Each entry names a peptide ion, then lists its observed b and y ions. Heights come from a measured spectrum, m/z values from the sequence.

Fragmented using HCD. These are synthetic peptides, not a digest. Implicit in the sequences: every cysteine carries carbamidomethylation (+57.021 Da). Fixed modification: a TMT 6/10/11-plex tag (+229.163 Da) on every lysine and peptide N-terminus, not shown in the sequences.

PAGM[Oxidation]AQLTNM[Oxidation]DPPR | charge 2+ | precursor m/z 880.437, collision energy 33
<peaks>
175.119  100 y1
369.224  1000 y3
398.260  40 b2
455.282  20 b3
602.317  10 b4
801.413  20 b6
914.497  10 b7
1391.650  40 b11
</peaks>

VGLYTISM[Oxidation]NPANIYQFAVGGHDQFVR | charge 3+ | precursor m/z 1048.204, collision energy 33
<peaks>
175.119  182 y1
458.225  91 y8(2+)
499.344  91 b3
543.278  91 y10(2+)
549.314  273 y4
616.812  91 y11(2+)
662.407  364 b4
664.341  91 y5
763.455  364 b5
876.539  545 b6
915.443  1000 y8
959.982  182 y17(2+)
963.571  273 b7
1014.512  455 y9
1085.549  455 y10
1110.607  182 b8
1224.650  455 b9
1232.617  364 y11
1360.676  364 y12
1361.678  182 b23(2+)
1523.739  273 y13
</peaks>

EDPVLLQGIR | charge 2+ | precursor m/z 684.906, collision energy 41
<peaks>
175.119  300 y1
288.203  20 y2
345.224  50 y3
359.213  180 b1
473.283  30 y4
474.240  680 b2
571.292  110 b3
586.367  40 y5
670.361  280 b4
699.451  50 y6
783.445  240 b5
895.572  1000 y8
1010.599  40 y9
1024.588  20 b7
</peaks>

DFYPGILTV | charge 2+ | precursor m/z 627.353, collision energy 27
<peaks>
118.086  30 y1
219.134  750 y2
332.218  90 y3
345.197  20 b1
492.266  60 b2
599.376  80 y6
655.329  470 b3
809.403  680 b5
922.487  1000 b6
1035.571  410 b7
1136.619  10 b8
</peaks>

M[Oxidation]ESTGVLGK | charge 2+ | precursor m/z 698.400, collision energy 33
<peaks>
376.276  410 y1
377.206  290 b1
433.297  1000 y2
506.248  210 b2
546.381  740 y3
593.280  120 b3
645.450  100 y4
694.328  90 b4
702.471  640 y5
751.349  80 b5
803.519  250 y6
850.418  160 b6
890.551  360 y7
963.502  100 b7
1019.593  260 y8
</peaks>

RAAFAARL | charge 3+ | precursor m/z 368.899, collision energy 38
<peaks>
132.102  101 y1
193.639  620 b1(2+)
229.158  127 b2(2+)
264.676  127 b3(2+)
288.203  89 y2
289.176  13 y5(2+)
338.211  418 b4(2+)
359.240  468 y3
373.729  848 b5(2+)
386.271  38 b1
409.248  367 b6(2+)
430.277  1000 y4
457.308  13 b2
528.346  38 b3
577.346  367 y5
648.383  139 y6
675.414  127 b4
719.420  127 y7
746.451  114 b5
</peaks>

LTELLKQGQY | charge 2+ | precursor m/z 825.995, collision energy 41
<peaks>
182.081  20 y1
310.140  10 y2
343.254  500 b1
444.302  260 b2
495.220  10 y4
573.345  1000 b3
578.889  250 b6(2+)
642.918  150 b7(2+)
671.429  150 b8(2+)
686.429  830 b4
735.458  90 b9(2+)
799.513  480 b5
852.478  310 y5
965.562  170 y6
1078.646  100 y7
1156.771  10 b6
1207.688  60 y8
1308.736  130 y9
</peaks>

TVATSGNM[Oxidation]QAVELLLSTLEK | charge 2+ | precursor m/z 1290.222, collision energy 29
<peaks>
331.218  261 b1
376.276  913 y1
430.286  565 b2
501.323  609 b3
505.318  478 y2
602.371  522 b4
618.402  304 y3
689.403  391 b5
719.450  435 y4
746.425  174 b6
806.482  1000 y5
860.468  304 b7
919.566  826 y6
1007.503  217 b8
1032.650  652 y7
1075.582  87 y18(2+)
1125.117  87 y19(2+)
1135.562  261 b9
1145.734  522 y8
1206.599  391 b10
1274.777  739 y9
1305.667  435 b11
1373.845  435 y10
1434.710  304 b12
1444.882  348 y11
1547.794  348 b13
1572.941  217 y12
1660.878  348 b14
1719.976  87 y13
1773.962  304 b15
1834.019  87 y14
1860.994  87 b16
1891.041  130 y15
1978.073  130 y16
</peaks>

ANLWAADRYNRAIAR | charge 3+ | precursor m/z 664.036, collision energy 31
<peaks>
175.119  425 y1
246.156  50 y2
301.207  125 b1
415.250  150 b2
430.277  150 y4
432.246  150 y7(2+)
510.297  1000 y8(2+)
528.334  225 b3
564.312  150 b8(2+)
586.378  50 y5
645.843  50 b9(2+)
702.865  125 b10(2+)
714.414  125 b4
731.887  25 y12(2+)
780.915  50 b11(2+)
785.451  75 b5
816.434  50 b12(2+)
845.450  50 y14(2+)
856.488  25 b6
863.485  75 y7
872.976  75 b13(2+)
908.494  475 b14(2+)
971.515  350 b7
</peaks>

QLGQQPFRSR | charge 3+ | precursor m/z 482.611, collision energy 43
<peaks>
120.081  70 imm(F)
175.119  290 y1
209.630  10 y3(2+)
262.151  230 y2
283.164  10 y4(2+)
331.690  130 y5(2+)
358.229  1000 b1
395.720  20 y6(2+)
418.252  20 y3
459.749  10 y7(2+)
471.313  360 b2
488.260  100 y8(2+)
528.334  520 b3
544.802  100 y9(2+)
565.320  10 y4
592.841  10 b8(2+)
636.357  40 b9(2+)
656.393  220 b4
662.373  110 y5
784.451  40 b5
790.432  10 y6
975.512  20 y8
1028.573  20 b7
1088.596  20 y9
</peaks>

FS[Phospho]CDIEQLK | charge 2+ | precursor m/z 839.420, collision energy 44
<peaks>
376.276  1000 y1
377.239  480 b1
489.360  410 y2
617.418  230 y3
746.461  150 y4
819.295  50 b4
859.545  130 y5
974.572  30 y6
1134.603  40 y7
</peaks>

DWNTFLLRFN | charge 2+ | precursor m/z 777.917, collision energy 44
<peaks>
133.061  180 y1
280.129  50 y2
345.197  1000 b1
436.230  120 y3
531.276  190 b2
549.314  80 y4
645.319  540 b3
746.367  690 b4
893.435  360 b5
910.515  50 y7
1006.520  170 b6
1024.557  60 y8
1210.637  230 y9
</peaks>

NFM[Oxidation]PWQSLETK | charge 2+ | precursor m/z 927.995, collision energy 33
<peaks>
344.213  840 b1
376.276  570 y1
477.323  820 y2
491.282  1000 b2
606.366  380 y3
609.340  90 y8(2+)
638.317  680 b3
719.450  270 y4
735.370  10 b4
806.482  550 y5
921.449  90 b5
934.541  260 y6
1049.508  80 b6
1120.620  80 y7
1136.540  20 b7
1217.673  790 y8
1249.624  20 b8
1364.708  40 y9
1378.666  30 b9
1479.714  20 b10
1511.777  20 y10
</peaks>

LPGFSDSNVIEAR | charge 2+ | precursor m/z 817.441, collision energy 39
<peaks>
175.119  250 y1
246.156  530 y2
343.254  1000 b1
375.199  60 y3
440.307  20 b2
488.283  50 y4
497.328  40 b3
587.351  30 y5
644.397  50 b4
646.318  30 y12(2+)
701.394  30 y6
731.429  20 b5
788.426  320 y7
846.456  60 b6
903.453  30 y8
933.488  20 b7
990.485  50 y9
1047.531  70 b8
1137.553  20 y10
1146.599  30 b9
1194.575  60 y11
1291.628  380 y12
1388.726  10 b11
</peaks>